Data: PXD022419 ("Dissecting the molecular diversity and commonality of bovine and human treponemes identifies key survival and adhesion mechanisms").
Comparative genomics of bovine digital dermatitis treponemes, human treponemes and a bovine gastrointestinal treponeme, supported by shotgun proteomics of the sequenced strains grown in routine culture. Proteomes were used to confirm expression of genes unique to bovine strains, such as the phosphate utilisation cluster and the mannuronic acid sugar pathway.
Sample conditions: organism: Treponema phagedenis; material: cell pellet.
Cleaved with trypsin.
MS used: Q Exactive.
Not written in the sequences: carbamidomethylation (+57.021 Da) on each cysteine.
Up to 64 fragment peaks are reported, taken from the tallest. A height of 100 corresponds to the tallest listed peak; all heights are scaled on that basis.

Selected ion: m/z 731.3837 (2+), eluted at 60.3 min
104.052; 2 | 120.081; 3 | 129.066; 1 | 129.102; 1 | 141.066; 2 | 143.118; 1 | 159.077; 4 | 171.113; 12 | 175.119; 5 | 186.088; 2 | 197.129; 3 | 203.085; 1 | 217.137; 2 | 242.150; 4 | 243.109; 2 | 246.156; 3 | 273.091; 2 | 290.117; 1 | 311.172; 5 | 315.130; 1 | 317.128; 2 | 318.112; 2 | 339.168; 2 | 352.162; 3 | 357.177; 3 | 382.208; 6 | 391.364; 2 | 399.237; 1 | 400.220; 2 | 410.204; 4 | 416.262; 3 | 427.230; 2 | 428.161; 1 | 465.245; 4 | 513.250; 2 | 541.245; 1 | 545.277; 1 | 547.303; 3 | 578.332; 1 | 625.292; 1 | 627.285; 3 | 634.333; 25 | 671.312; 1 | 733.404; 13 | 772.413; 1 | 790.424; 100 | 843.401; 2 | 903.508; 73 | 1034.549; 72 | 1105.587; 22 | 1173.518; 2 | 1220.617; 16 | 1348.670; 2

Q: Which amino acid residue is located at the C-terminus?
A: That is arginine (R).

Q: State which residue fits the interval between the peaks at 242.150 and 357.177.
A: The residue matching the gap of 115.027 is asparagine (N) with deamidation, residue mass 115.027.

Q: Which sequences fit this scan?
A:
- LGAN[Deamidated]AMLGVSMAVAR (prob. 0.99)

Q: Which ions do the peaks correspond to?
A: 104.05 = imm M; 129.07 = internal-GA; 143.12 = a2; 171.11 = b2; 175.12 = y1; 203.09 = internal-AM; 242.15 = b3; 246.16 = y2; 290.12 = internal-SMA; 315.13 = internal-GAN[Deamidated]A; 318.11 = internal-N[Deamidated]AM; 339.17 = b4-H2O; 357.18 = b4; 399.24 = y4-NH3; 410.20 = b5-H2O; 416.26 = y4; 541.25 = b6-H2O; 547.30 = y5; 634.33 = y6; 733.40 = y7; 772.41 = y8-H2O; 790.42 = y8; 903.51 = y9; 1034.55 = y10; 1105.59 = y11; 1220.62 = y12; 1348.67 = y14